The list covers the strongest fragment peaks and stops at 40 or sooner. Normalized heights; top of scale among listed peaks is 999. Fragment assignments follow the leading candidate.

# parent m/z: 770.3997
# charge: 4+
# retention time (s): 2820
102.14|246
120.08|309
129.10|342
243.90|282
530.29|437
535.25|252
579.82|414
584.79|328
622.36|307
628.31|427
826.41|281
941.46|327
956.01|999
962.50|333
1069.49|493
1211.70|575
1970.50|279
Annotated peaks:
1211.70 y(10)
956.01 y(16)(2+)
628.31 b(6)
826.41 b(8) +PT
1069.49 b(10) +DQ
535.25 b(10)(2+)
584.79 b(11)(2+) +V
129.10 y(1)-H2O
Shortlist:
* RPGDTTPTDQVPDSWTLPEMIDILRPK, probability 60%
* another sequence or form, probability 40%

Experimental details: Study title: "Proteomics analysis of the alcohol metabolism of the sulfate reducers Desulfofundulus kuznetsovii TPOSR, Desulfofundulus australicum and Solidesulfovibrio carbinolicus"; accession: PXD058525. Experimental condition: material: cells; genotype: wild type; treatment: electron donor: methanol; dose: 20 mM; medium: sulfate basal medium with cobalt and vitamin B12; time: mid-exponential phase. The digesting enzyme was trypsin. The spectra come from Orbitrap Exploris 480, and fragmentation was by HCD.